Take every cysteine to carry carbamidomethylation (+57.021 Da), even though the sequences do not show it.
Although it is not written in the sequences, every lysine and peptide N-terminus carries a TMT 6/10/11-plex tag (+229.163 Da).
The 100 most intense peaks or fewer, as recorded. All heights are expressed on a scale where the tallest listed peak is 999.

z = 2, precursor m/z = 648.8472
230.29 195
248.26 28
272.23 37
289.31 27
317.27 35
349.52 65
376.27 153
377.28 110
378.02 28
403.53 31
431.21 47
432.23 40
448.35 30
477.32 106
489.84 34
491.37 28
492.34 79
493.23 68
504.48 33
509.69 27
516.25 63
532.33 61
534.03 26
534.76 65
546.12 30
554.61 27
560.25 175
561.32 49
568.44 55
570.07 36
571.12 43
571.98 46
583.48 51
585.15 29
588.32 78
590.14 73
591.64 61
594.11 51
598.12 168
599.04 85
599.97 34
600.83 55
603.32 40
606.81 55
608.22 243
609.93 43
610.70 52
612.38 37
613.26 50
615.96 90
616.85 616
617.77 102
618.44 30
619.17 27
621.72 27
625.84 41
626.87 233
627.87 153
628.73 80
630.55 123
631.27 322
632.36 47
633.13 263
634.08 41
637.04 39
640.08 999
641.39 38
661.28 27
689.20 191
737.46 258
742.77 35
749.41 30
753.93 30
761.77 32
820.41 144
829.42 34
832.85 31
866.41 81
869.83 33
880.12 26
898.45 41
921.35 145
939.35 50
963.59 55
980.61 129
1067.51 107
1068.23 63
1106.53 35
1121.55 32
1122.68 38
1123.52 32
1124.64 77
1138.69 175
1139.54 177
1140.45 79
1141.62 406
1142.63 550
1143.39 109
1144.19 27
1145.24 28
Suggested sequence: SNEEMTK
Confidence in the match: almost certain, 99%
Competing matches: -
Modified residues: only the fixed ones
Precursor mass error: +0.1 ppm
Explained intensity: 29%
Source protein: 60S ribosomal protein L10a (PAPYR_5675, A0ABQ8UKK6)
Position in protein: 179-185
Taxon: Paratrimastix pyriformis
Precursor neutral mass: 1295.680 Da
Termini: one end was not made by the enzyme
Assigned peaks:
640.08 → precursor-H2O 2+
737.46 → y4
608.22 → y3
689.20 → b4
560.25 → b3
376.27 → y1
921.35 → b6
820.41 → b5
980.61 → y6
477.32 → y2
866.41 → y5
532.33 → a3
561.32 → b3 isotope
431.21 → b2
317.27 → b1
289.31 → a1

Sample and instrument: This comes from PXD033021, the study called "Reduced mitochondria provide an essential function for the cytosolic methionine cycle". The sample analysed here came from Paratrimastix pyriformis. Sample details: material: cells; tmt channels: differential centrifugation subcellular fractions (LOPIT). The protease used was trypsin. Precursors were fragmented using CID; instrument: Orbitrap Fusion. Fragments were measured at unit resolution, so match them within 0.5 m/z.